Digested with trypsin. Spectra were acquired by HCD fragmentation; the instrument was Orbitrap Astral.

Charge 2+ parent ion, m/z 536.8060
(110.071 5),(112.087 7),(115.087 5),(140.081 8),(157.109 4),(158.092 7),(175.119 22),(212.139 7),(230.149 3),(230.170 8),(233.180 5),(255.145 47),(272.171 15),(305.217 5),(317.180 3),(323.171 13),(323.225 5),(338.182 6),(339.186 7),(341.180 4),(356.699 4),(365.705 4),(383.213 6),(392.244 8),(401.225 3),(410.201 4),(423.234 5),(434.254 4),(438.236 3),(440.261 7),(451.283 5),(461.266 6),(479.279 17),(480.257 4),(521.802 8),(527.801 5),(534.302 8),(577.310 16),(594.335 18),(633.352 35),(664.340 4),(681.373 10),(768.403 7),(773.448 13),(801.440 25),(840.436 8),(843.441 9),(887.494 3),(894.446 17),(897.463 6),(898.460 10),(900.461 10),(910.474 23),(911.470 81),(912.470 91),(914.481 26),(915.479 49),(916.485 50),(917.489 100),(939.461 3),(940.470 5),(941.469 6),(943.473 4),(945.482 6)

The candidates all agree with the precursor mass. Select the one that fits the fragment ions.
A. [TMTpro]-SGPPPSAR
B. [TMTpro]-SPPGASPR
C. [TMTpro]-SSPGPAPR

Candidate C. Number of matched b and y ions: 3 for A, 5 for B and 9 for C.

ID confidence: 99%
Marked peaks: 112.087 Imm-R-NH3; 157.109 y(1)-H2O; 158.092 y(1)-NH3; 175.119 y(1); 255.145 y(2)-NH3; 272.171 y(2); 305.217 whole tag; 323.171 PGPA internal; 392.244 b(1); 423.234 y(4)-NH3; 440.261 y(4); 451.283 a(2); 461.266 b(2)-H2O; 479.279 b(2); 480.257 y(5)-NH3; 527.801 parent-H2O(2+); 577.310 y(6)-NH3; 594.335 y(6); 633.352 b(4); 664.340 y(7)-NH3; 681.373 y(7); 773.448 a(6); 801.440 b(6)